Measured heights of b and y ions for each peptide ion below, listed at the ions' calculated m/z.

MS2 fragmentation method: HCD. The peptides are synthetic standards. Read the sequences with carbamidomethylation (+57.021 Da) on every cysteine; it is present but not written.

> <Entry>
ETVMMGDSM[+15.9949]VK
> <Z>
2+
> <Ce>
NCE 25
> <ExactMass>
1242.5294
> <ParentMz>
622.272
- mz 147.1128 intens 4 = y1
- mz 231.0975 intens 9 = b2
- mz 246.1812 intens 2 = y2
- mz 330.1660 intens 23 = b3
- mz 392.1724 intens 3 = y7^2+
- mz 393.2166 intens 1 = y3
- mz 457.6927 intens 12 = y8^2+
- mz 461.2065 intens 11 = b4
- mz 480.2487 intens 9 = y4
- mz 507.2269 intens 7 = y9^2+
- mz 557.7507 intens 1 = y10^2+
- mz 592.2469 intens 3 = b5
- mz 595.2756 intens 7 = y5
- mz 652.2971 intens 100 = y6
- mz 783.3375 intens 78 = y7
- mz 914.3781 intens 63 = y8
- mz 1013.4464 intens 20 = y9

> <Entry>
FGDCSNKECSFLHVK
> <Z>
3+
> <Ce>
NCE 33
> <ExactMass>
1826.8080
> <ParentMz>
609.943
- mz 147.1128 intens 37 = y1
- mz 205.0972 intens 40 = b2
- mz 246.1812 intens 28 = y2
- mz 320.1241 intens 26 = b3
- mz 365.7159 intens 2 = y6^2+
- mz 383.2401 intens 38 = y3
- mz 445.7313 intens 3 = y7^2+
- mz 480.1548 intens 3 = b4
- mz 496.3242 intens 18 = y4
- mz 574.3000 intens 12 = y9^2+
- mz 631.3215 intens 11 = y10^2+
- mz 643.3926 intens 13 = y5
- mz 674.8375 intens 26 = y11^2+
- mz 723.2949 intens 3 = b12^2+
- mz 730.4246 intens 24 = y6
- mz 754.8528 intens 44 = y12^2+
- mz 791.8243 intens 6 = b13^2+
- mz 812.3663 intens 36 = y13^2+
- mz 840.8771 intens 100 = y14^2+
- mz 890.4553 intens 38 = y7
- mz 938.3672 intens 4 = b8
- mz 1019.4979 intens 33 = y8
- mz 1147.5929 intens 8 = y9
- mz 1185.4299 intens 3 = b10
- mz 1261.6357 intens 5 = y10
- mz 1348.6678 intens 4 = y11

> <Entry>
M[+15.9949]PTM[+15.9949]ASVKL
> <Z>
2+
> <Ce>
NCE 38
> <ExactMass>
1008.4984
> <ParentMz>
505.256
- mz 132.1019 intens 25 = y1
- mz 245.0954 intens 37 = b2
- mz 260.1969 intens 100 = y2
- mz 346.1431 intens 20 = b3
- mz 359.2653 intens 14 = y3
- mz 431.7388 intens 15 = y8^2+
- mz 446.2973 intens 23 = y4
- mz 493.1785 intens 11 = b4
- mz 517.3344 intens 23 = y5
- mz 564.2156 intens 11 = b5
- mz 651.2477 intens 12 = b6
- mz 664.3698 intens 14 = y6
- mz 765.4175 intens 15 = y7
- mz 862.4703 intens 11 = y8
- mz 878.4110 intens 2 = b8

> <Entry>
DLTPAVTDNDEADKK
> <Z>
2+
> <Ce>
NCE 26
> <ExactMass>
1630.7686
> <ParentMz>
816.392
- mz 147.1128 intens 1 = y1
- mz 229.1183 intens 14 = b2
- mz 275.2078 intens 5 = y2
- mz 330.1660 intens 12 = b3
- mz 390.2347 intens 1 = y3
- mz 427.2187 intens 1 = b4
- mz 461.2718 intens 1 = y4
- mz 498.2558 intens 3 = b5
- mz 518.2331 intens 1 = y9^2+
- mz 567.7673 intens 2 = y10^2+
- mz 590.3144 intens 2 = y5
- mz 597.3243 intens 4 = b6
- mz 603.2858 intens 1 = y11^2+
- mz 651.8123 intens 100 = y12^2+
- mz 698.3719 intens 1 = b7
- mz 702.3361 intens 20 = y13^2+
- mz 705.3414 intens 1 = y6
- mz 758.8781 intens 2 = y14^2+
- mz 813.3989 intens 1 = b8
- mz 819.3843 intens 4 = y7
- mz 934.4113 intens 4 = y8
- mz 1035.4589 intens 14 = y9
- mz 1042.4688 intens 1 = b10
- mz 1134.5273 intens 5 = y10
- mz 1171.5114 intens 1 = b11
- mz 1205.5645 intens 3 = y11
- mz 1242.5485 intens 1 = b12
- mz 1302.6172 intens 21 = y12
- mz 1357.5754 intens 1 = b13
- mz 1403.6649 intens 1 = y13

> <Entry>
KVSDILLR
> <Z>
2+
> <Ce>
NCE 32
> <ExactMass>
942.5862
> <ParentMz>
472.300
- mz 175.1190 intens 11 = y1
- mz 228.1707 intens 5 = b2
- mz 288.2030 intens 3 = y2
- mz 315.2027 intens 1 = b3
- mz 401.2871 intens 4 = y3
- mz 430.2296 intens 3 = b4
- mz 514.3712 intens 27 = y4
- mz 543.3137 intens 1 = b5
- mz 629.3981 intens 8 = y5
- mz 656.3978 intens 1 = b6
- mz 716.4301 intens 100 = y6
- mz 769.4818 intens 1 = b7
- mz 815.4985 intens 49 = y7

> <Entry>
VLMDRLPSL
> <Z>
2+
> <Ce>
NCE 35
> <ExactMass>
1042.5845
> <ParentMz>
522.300
- mz 132.1019 intens 13 = y1
- mz 213.1598 intens 14 = b2
- mz 308.1678 intens 2 = b5^2+
- mz 316.1867 intens 9 = y3
- mz 585.3719 intens 9 = y5
- mz 615.3283 intens 10 = b5
- mz 700.3988 intens 22 = y6
- mz 728.4124 intens 9 = b6
- mz 831.4393 intens 100 = y7
- mz 912.4971 intens 4 = b8
- mz 944.5234 intens 24 = y8

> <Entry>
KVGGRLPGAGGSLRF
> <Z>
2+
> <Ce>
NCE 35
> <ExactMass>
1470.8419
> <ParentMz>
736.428
- mz 166.0863 intens 10 = y1
- mz 228.1707 intens 17 = b2
- mz 285.1921 intens 4 = b3
- mz 322.1874 intens 10 = y2
- mz 342.2136 intens 4 = b4
- mz 418.7587 intens 1 = b9^2+
- mz 431.2325 intens 5 = y9^2+
- mz 435.2714 intens 8 = y3
- mz 447.2694 intens 2 = b10^2+
- mz 475.7802 intens 6 = b11^2+
- mz 487.7745 intens 2 = y10^2+
- mz 498.3147 intens 52 = b5
- mz 519.2961 intens 19 = b12^2+
- mz 522.3035 intens 3 = y4
- mz 565.8251 intens 6 = y11^2+
- mz 575.8382 intens 9 = b13^2+
- mz 579.3250 intens 3 = y5
- mz 611.3987 intens 19 = b6
- mz 622.8466 intens 13 = y13^2+
- mz 636.3464 intens 12 = y6
- mz 653.8887 intens 80 = b14^2+
- mz 672.3807 intens 15 = y14^2+
- mz 707.3835 intens 9 = y7
- mz 764.4050 intens 12 = y8
- mz 836.5101 intens 5 = b9
- mz 861.4577 intens 100 = y9
- mz 893.5316 intens 3 = b10
- mz 950.5530 intens 5 = b11
- mz 974.5418 intens 38 = y10
- mz 1037.5851 intens 9 = b12
- mz 1150.6691 intens 6 = b13

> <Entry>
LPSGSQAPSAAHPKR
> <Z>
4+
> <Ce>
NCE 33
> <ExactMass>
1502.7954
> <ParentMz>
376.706
- mz 175.1190 intens 35 = y1
- mz 200.6370 intens 10 = y3^2+
- mz 211.1441 intens 9 = b2
- mz 269.1664 intens 19 = y4^2+
- mz 288.4997 intens 17 = y8^3+
- mz 298.1761 intens 5 = b3
- mz 303.2139 intens 7 = y2
- mz 304.6850 intens 11 = y5^2+
- mz 340.2036 intens 18 = y6^2+
- mz 355.1976 intens 13 = b4
- mz 383.7196 intens 60 = y7^2+
- mz 400.2667 intens 100 = y3
- mz 432.2459 intens 60 = y8^2+
- mz 442.2296 intens 19 = b5
- mz 467.7645 intens 4 = y9^2+
- mz 537.3256 intens 38 = y4
- mz 570.2882 intens 26 = b6
- mz 608.3627 intens 29 = y5
- mz 641.3253 intens 2 = b7
- mz 679.3998 intens 30 = y6
- mz 766.4318 intens 57 = y7
- mz 863.4846 intens 7 = y8
- mz 934.5217 intens 1 = y9

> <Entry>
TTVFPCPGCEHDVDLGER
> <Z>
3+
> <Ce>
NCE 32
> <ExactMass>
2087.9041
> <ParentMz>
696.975
- mz 175.1190 intens 2 = y1
- mz 203.1026 intens 14 = b2
- mz 302.1711 intens 10 = b3
- mz 361.1830 intens 3 = y3
- mz 449.2395 intens 1 = b4
- mz 470.7278 intens 2 = y8^2+
- mz 474.2671 intens 22 = y4
- mz 589.2940 intens 5 = y5
- mz 615.2644 intens 1 = y10^2+
- mz 643.7682 intens 5 = b11^2+
- mz 643.7751 intens 5 = y11^2+
- mz 688.3624 intens 10 = y6
- mz 692.3015 intens 100 = y12^2+
- mz 772.3168 intens 24 = y13^2+
- mz 803.3756 intens 6 = b7
- mz 803.3893 intens 6 = y7
- mz 820.8432 intens 65 = y14^2+
- mz 894.3774 intens 28 = y15^2+
- mz 940.4483 intens 12 = y8
- mz 943.9116 intens 1 = y16^2+
- mz 1069.4908 intens 4 = y9
- mz 1229.5215 intens 1 = y10
- mz 1286.5293 intens 2 = b11
- mz 1286.5430 intens 2 = y11
- mz 1383.5957 intens 29 = y12
- mz 1543.6263 intens 1 = y13
- mz 1640.6792 intens 1 = y14

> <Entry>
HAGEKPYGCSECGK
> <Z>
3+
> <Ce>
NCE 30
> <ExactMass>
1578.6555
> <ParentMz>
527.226
- mz 147.1128 intens 16 = y1
- mz 204.1343 intens 21 = y2
- mz 209.1033 intens 69 = b2
- mz 310.6612 intens 14 = b6^2+
- mz 364.1649 intens 15 = y3
- mz 392.1928 intens 24 = b7^2+
- mz 395.1674 intens 21 = b4
- mz 523.2623 intens 19 = b5
- mz 529.2075 intens 30 = y9^2+
- mz 580.2396 intens 11 = y5
- mz 608.7562 intens 31 = b11^2+
- mz 686.2870 intens 66 = y12^2+
- mz 721.8056 intens 100 = y13^2+
- mz 797.2916 intens 53 = y7
- mz 960.3550 intens 20 = y8
- mz 1057.4077 intens 58 = y9

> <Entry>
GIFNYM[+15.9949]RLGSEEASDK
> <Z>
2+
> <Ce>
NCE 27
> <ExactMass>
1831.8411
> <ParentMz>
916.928
- mz 147.1128 intens 73 = y1
- mz 171.1128 intens 14 = b2
- mz 262.1397 intens 51 = y2
- mz 318.1812 intens 18 = b3
- mz 349.1718 intens 89 = y3
- mz 420.2089 intens 70 = y4
- mz 432.2242 intens 9 = b4
- mz 549.2515 intens 45 = y5
- mz 595.2875 intens 9 = b5
- mz 678.2941 intens 9 = y6
- mz 701.3194 intens 14 = y12^2+
- mz 742.8456 intens 16 = b13^2+
- mz 758.3408 intens 28 = y13^2+
- mz 765.3261 intens 17 = y7
- mz 786.3616 intens 7 = b14^2+
- mz 822.3476 intens 49 = y8
- mz 831.8751 intens 100 = y14^2+
- mz 843.8751 intens 18 = b15^2+
- mz 898.4240 intens 29 = b7
- mz 935.4316 intens 29 = y9
- mz 1011.5081 intens 28 = b8
- mz 1068.5295 intens 20 = b9
- mz 1091.5327 intens 23 = y10
- mz 1155.5615 intens 13 = b10
- mz 1238.5681 intens 18 = y11
- mz 1284.6041 intens 39 = b11
- mz 1401.6315 intens 11 = y12
- mz 1413.6467 intens 44 = b12
- mz 1484.6838 intens 44 = b13
- mz 1515.6744 intens 11 = y13
- mz 1571.7158 intens 18 = b14
- mz 1662.7428 intens 8 = y14
- mz 1686.7428 intens 56 = b15

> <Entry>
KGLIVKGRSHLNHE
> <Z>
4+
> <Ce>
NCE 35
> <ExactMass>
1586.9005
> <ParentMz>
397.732
- mz 148.0604 intens 34 = y1
- mz 285.1194 intens 54 = y2
- mz 299.2078 intens 24 = b3
- mz 399.1623 intens 21 = y3
- mz 412.2918 intens 31 = b4
- mz 430.5739 intens 12 = y11^3+
- mz 475.2336 intens 66 = y8^2+
- mz 487.2758 intens 26 = y13^3+
- mz 539.2811 intens 100 = y9^2+
- mz 588.8152 intens 66 = y10^2+
- mz 645.3573 intens 29 = y11^2+